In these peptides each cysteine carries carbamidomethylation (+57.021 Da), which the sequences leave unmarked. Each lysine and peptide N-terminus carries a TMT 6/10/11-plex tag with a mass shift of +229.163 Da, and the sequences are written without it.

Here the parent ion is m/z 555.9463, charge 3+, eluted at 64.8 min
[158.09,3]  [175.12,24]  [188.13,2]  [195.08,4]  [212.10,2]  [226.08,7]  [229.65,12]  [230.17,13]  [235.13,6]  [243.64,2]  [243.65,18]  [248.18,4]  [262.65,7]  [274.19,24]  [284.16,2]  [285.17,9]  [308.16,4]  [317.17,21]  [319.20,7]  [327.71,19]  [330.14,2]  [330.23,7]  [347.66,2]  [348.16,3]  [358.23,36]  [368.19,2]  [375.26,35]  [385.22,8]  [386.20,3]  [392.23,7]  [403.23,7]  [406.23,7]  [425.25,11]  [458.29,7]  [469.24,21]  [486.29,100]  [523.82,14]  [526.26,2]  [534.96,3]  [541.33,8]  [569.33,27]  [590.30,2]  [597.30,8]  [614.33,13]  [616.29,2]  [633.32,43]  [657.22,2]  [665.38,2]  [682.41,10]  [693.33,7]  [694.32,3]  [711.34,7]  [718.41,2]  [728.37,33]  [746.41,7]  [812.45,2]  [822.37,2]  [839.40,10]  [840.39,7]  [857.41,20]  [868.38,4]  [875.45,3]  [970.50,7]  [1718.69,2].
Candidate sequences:
1) QQM(ox)LEWEMAVR (confidence 0.99)
Modifications: oxidation on M3 | Error: -2.8 ppm | Intensity explained: 44% | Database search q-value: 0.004 | Protein: Spectrin beta chain, non-erythrocytic 2 (SPTBN2, O15020) | Residues: 1425-1435 | Species: Homo sapiens | Residues the ladder does not order: W6-A9
Peak identities:
158.09	y(1)-NH3
175.12	y(1)
230.17	whole tag
274.19	y(2)
330.23	a(1)
358.23	b(1)
458.29	a(2)
486.29	b(2)
569.33	b(3)-CH4SO
616.29	b(3)-NH3
633.32	b(3)
682.41	b(4)-CH4SO
718.41	a(4)
746.41	b(4)
875.45	b(5)

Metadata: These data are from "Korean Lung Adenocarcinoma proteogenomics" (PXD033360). The sample analysed here came from Homo sapiens. Conditions of this sample: material: lung tissue; clinical group: never-smoker lung adenocarcinoma without EGFR or ALK alteration; extract: tryptic peptides, high-pH reversed-phase fraction, global proteome; fraction: 5. enzyme=trypsin. Fragmentation by HCD; spectra measured on Q Exactive.